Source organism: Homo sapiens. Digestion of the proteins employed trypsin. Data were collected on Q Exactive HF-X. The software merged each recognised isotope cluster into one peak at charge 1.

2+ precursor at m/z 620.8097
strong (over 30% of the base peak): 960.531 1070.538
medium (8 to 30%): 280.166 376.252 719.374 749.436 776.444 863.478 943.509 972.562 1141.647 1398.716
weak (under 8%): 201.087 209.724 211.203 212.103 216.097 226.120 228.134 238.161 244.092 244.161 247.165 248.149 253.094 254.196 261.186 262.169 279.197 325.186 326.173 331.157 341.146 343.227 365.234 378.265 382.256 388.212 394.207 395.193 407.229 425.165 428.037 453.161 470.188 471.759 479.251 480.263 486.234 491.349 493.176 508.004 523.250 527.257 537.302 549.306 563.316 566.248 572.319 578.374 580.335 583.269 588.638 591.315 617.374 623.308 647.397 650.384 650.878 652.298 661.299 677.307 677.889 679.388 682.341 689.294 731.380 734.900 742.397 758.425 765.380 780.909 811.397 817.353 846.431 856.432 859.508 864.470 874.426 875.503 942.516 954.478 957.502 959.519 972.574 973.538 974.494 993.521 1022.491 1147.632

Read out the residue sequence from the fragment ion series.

For the precursor at m/z 620.8097 in charge state 2+, the neutral mass is 1239.605 Da.

y series, reading in from the C-terminus, initial value water plus a proton (19.018):
y(n) 279.197: +260.179 = an unread stretch
y(n) 378.265: +99.068 = V
y(n) 491.349: +113.084 = L/I
y(n) 749.436: +258.087 = perhaps E + E
y(n) 863.478: +114.042 = N
y(n) 960.531: +97.053 = P
What is left from the last y ion to MH+: 280.08 = an unread stretch

From these steps alone: [280.08 Da]PN[258.087 Da]LV[260.179 Da]. Mass does not tell L from I, so L stands for either.

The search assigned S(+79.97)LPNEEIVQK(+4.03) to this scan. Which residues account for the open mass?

S(+79.97)L weighs 280.082, for the gap of 280.08.
EE weighs 258.085, for the gap of 258.087.
QK(+4.03) weighs 260.179, for the gap of 260.179.
The whole peptide comes to 1239.605 Da, against 1239.605 measured.

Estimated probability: 0.99
Annotated peaks:
  253.094 a2
  261.186 y2-H2O
  262.169 y2-NH3
  279.197 y2
  280.166 b3-H3PO4
  325.186 internal-LPN
  341.146 internal-PNE
  378.265 y3
  394.207 b4-H3PO4
  470.188 internal-PNEE
  471.759 y8-H2O(2+)
  491.349 y4
  523.250 b5-H3PO4
  583.269 internal-PNEEI
  652.298 b6-H3PO4
  682.341 internal-PNEEIV
  749.436 y6
  765.380 b7-H3PO4
  863.478 y7
  942.516 y8-H2O
  943.509 y8-NH3
  960.531 y8